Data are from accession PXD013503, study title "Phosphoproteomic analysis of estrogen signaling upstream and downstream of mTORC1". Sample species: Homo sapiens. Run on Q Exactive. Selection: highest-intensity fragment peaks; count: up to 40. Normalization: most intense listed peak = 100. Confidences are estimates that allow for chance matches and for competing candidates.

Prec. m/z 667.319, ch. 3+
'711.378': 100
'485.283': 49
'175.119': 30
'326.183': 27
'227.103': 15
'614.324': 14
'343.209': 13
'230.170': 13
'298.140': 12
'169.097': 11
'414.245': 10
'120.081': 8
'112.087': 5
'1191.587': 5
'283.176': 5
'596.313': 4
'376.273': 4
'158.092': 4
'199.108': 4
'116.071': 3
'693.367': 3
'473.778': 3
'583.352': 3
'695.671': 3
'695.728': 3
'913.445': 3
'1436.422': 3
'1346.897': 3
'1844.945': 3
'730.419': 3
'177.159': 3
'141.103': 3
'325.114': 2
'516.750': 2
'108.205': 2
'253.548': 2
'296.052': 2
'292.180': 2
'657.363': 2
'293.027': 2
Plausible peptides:
* [TMT6plex]-RAGS[Phospho]FTGTSDPEAAPAR (0.85)
* [TMT6plex]-RAGSFTGT[Phospho]SDPEAAPAR (0.05)
* [TMT6plex]-RAGSFT[Phospho]GTSDPEAAPAR (0.05)
Modifications: a TMT 6/10/11-plex tag on the N-terminus and phosphorylation on S4
Chemical formula: C78[13C]4H132N24[15N]O31P
Theoretical neutral mass: 1998.9363 Da
Share of listed intensity explained: 87%
Organism: Homo sapiens
Neutral mass: 1998.935 Da
Residues whose order the peaks leave open: R1-T8, S9-D10, P15-A16
Peaks accounted for for the first candidate: 711.378 = y7 | 485.283 = y5 | 175.119 = y1 | 326.183 = y3-NH3 | 227.103 = int. PE | 614.324 = y6 | 343.209 = y3 | 230.170 = intact tag | 298.140 = int. PEA | 169.097 = int. AP | 414.245 = y4 | 120.081 = imm. F | 112.087 = imm. R-NH3 | 1191.587 = b10-H3PO4 | 596.313 = y6-H2O | 158.092 = y1-NH3 | 199.108 = int. PE-CO | 693.367 = y7-H2O | 583.352 = b4-H3PO4 | 913.445 = y9 | 730.419 = b5-H3PO4 | 141.103 = int. AP-CO | 292.180 = b4-H3PO4²⁺